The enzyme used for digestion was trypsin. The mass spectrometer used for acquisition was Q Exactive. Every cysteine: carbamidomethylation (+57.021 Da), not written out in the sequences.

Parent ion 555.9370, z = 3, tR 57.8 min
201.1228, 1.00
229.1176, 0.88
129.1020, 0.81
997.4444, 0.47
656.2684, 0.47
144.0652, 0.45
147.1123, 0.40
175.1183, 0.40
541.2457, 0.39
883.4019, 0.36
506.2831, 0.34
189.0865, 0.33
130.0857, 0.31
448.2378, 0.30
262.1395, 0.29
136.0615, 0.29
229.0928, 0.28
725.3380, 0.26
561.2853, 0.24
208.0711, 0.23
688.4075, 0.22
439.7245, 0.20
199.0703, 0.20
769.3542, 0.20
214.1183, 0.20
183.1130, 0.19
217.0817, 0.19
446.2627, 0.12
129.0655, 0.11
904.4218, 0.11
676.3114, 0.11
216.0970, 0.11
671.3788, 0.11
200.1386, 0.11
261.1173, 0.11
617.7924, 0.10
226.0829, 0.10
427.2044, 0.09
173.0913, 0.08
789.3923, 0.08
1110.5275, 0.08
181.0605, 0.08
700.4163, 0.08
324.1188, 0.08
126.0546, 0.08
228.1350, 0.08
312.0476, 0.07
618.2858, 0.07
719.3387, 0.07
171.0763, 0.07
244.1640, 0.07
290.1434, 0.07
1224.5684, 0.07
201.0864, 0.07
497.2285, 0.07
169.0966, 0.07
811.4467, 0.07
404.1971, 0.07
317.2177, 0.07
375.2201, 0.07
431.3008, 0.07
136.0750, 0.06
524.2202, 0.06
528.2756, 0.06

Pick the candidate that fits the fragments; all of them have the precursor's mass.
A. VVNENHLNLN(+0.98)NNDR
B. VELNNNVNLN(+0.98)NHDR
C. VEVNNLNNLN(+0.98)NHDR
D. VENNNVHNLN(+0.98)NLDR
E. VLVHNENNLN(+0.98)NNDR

Candidate C: VEVNNLNNLN(+0.98)NHDR. Tally of matched b and y ions: 4 for A, 9 for B, 12 for C, 5 for D and 2 for E.

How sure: secure, 99%
Identified fragments: 175.1183 (y1); 290.1434 (y2); 427.2044 (y3); 541.2457 (y4); 656.2684 (y5); 769.3542 (y6); 883.4019 (y7); 997.4444 (y8); 1110.5275 (y9); 1224.5684 (y10); 719.3387 (y12(2+)); 229.1176 (b2); 524.2202 (y4-NH3); 201.1228 (a2)